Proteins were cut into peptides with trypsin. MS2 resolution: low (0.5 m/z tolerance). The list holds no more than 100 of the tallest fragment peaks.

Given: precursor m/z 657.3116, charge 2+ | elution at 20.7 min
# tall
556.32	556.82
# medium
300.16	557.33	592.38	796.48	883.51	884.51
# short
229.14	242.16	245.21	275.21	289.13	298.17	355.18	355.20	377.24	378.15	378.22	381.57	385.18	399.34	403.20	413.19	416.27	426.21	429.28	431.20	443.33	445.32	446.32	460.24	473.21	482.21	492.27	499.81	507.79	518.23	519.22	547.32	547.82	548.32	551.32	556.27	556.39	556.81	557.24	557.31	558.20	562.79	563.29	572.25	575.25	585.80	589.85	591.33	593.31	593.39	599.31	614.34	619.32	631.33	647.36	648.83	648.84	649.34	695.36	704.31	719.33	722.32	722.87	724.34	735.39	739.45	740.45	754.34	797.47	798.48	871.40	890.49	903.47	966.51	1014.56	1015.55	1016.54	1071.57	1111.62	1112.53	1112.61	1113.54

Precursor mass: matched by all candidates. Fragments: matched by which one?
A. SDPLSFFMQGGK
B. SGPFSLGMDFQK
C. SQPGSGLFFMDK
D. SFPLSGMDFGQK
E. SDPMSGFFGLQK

Answer: E
b and y ions that find a matching peak: 8 for A, 2 for B, 2 for C, 2 for D and 15 for E.

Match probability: 99%
Assignments: 445.32 is y4, 592.38 is y5 +F, 739.45 is y6 +F, 796.48 is y7 +G, 883.51 is y8 +S, 556.32 is y10²⁺ +PM, 300.16 is b3 +SDP, 431.20 is b4 +M, 518.23 is b5 +S, 722.32 is b7 +GF, 413.19 is b4-H2O, 557.33 is b6-H2O, 704.31 is b7-H2O, 403.20 is a4, 519.22 is b5+i, 558.20 is b6-H2O+i, 593.31 is y5+i, 740.45 is y6+i, 797.47 is y7+i, 884.51 is y8+i